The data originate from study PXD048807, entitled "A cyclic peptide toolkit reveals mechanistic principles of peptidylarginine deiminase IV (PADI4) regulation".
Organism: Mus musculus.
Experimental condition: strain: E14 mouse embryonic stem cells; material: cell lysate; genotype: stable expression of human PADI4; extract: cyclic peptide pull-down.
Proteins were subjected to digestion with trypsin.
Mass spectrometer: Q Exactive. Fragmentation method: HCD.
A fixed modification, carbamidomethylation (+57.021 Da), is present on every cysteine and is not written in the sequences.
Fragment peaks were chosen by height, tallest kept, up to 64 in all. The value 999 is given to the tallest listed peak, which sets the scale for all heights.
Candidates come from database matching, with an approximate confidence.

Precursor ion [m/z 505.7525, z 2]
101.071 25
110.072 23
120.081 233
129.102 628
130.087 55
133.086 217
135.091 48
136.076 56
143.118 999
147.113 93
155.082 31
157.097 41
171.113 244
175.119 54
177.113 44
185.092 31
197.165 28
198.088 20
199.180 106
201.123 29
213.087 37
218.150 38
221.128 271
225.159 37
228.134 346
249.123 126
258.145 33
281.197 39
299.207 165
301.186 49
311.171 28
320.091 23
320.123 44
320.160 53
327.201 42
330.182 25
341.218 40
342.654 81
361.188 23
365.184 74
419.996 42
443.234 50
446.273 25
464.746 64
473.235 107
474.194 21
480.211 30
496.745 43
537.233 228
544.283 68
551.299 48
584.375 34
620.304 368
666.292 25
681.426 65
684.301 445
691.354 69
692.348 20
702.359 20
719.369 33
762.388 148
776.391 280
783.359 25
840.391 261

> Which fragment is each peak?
{"y1 +K": 147.113, "y2 +A": 218.150, "y3 +M(+15.99)": 365.184, "y4 +D": 480.211, "y5 +G": 537.233, "y6 +F": 684.301, "y6²⁺": 342.654, "y8 +GV": 840.391, "b2 +GI": 171.113, "b3 +G": 228.134, "b4 +V": 327.201, "y1-H2O": 129.102, "y1-NH3": 130.087, "y2-NH3": 201.123, "y3-CH4SO": 301.186, "y5-CH4SO": 473.235, "y6-CH4SO": 620.304, "y6-H2O": 666.292, "y7-CH4SO": 719.369, "y8-CH4SO": 776.391, "a2": 143.118, "a4": 299.207, "parent-H2O²⁺": 496.745, "internal GV": 157.097, "internal GDM(+15.99)": 320.091, "internal FGD": 320.123, "internal GVFG": 361.188, "immonium F": 120.081}

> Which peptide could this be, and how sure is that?
GIGVFGDM(+15.99)AK (99%)

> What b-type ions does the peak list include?
b2, b3 and b4.

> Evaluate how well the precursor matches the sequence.
The mass error is +0.2 ppm, as the calculated m/z is 505.7524.

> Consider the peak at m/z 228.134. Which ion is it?
It is b3 at m/z 228.134: the first 3 residues (GIG), charge 1+.